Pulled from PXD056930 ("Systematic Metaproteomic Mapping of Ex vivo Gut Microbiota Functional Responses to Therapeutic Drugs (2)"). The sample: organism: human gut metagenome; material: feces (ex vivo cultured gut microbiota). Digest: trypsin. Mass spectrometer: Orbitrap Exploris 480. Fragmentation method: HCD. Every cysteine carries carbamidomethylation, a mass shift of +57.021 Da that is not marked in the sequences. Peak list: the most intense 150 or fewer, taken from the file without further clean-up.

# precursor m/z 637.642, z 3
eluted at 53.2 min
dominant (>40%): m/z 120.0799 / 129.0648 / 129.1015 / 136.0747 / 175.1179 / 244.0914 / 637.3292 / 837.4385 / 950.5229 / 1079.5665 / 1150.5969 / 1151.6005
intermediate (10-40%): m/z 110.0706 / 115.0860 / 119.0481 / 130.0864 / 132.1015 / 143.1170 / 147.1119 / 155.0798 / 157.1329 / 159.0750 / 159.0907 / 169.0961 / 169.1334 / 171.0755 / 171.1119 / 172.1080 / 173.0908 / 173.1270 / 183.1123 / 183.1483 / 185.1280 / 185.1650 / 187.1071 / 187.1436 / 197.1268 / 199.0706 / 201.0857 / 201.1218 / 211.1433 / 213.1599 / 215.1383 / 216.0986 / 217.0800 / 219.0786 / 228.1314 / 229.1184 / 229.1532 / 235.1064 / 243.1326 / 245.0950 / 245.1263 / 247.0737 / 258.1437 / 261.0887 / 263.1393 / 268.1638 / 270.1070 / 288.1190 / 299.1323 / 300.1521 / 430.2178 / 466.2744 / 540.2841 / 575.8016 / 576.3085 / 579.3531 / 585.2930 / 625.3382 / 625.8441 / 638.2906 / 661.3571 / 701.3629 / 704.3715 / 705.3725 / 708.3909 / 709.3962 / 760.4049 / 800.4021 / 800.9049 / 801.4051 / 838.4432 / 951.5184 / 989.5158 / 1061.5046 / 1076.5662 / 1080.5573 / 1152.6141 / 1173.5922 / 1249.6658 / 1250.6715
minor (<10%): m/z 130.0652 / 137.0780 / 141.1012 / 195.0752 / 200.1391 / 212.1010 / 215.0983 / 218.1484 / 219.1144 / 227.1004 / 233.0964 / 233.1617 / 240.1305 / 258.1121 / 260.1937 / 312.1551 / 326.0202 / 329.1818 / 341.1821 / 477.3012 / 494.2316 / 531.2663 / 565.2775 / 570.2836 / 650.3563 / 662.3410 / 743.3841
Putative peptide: GADMESAVAELEELYKR - 99%
PTMs: none | Formula: C81H131N21O30S | Calculated monoisotopic mass: 1909.9091 Da | Share of listed intensity explained: 41% | Cleavages seen: 12 of 16 | Observed mass: 1909.904 Da | Residues the ladder does not order: G1-A2, M4-E5, S6-A7, Y15-K16
Labelled peaks:
- b2, 129.0648
- imm(Y), 136.0747
- imm(Y) M+1, 137.0780
- y1, 175.1179
- a3, 216.0986
- int SAV-H2O, 240.1305
- b3, 244.0914
- b3 M+1, 245.0950
- int SAV, 258.1437
- int ESA-H2O, 270.1070
- int ESA, 288.1190
- int VAE, 300.1521
- int SAVA, 329.1818
- y3, 466.2744
- y8^2+, 540.2841
- y9^2+, 575.8016
- y9^2+ M+1, 576.3085
- y4, 579.3531
- y10^2+, 625.3382
- y10^2+ M+1, 625.8441
- y12^2+, 704.3715
- y5, 708.3909
- y5 M+1, 709.3962
- y6, 837.4385
- y6 M+1, 838.4432
- y7, 950.5229
- y7 M+1, 951.5184
- y8, 1079.5665
- y9, 1150.5969
- y9 M+1, 1151.6005
- y10, 1249.6658
- y10 M+1, 1250.6715